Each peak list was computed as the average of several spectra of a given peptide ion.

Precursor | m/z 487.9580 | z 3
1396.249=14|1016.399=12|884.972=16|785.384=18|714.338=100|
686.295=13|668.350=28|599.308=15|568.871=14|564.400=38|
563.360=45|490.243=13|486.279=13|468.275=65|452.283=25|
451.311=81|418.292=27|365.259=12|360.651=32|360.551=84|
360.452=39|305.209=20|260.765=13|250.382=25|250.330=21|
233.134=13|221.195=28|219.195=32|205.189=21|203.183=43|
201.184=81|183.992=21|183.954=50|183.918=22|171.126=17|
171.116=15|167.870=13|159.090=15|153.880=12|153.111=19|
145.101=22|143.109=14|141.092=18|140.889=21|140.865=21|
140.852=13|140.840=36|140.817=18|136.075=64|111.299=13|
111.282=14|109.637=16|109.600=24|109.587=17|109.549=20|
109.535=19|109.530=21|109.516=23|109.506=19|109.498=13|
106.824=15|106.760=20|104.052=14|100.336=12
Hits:
#1 (+304.21)-YMDALLK(+304.21)	almost certain, 99%
Monoisotopic mass: 1460.8522 Da
Protein match: Stromal processing peptidase, chloroplastic (SPP, Q9FIH8)
Species: Arabidopsis thaliana
Stretches of unproven order: none
Assigned peaks:
imm(M) 104.052
imm(Y) 136.075
whole tag 305.209
y1 451.311
b1 468.275
y2 564.400
b2 599.308
b3 714.338
b4 785.384

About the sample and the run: Species sampled: Arabidopsis thaliana. MS/MS fragmentation: HCD.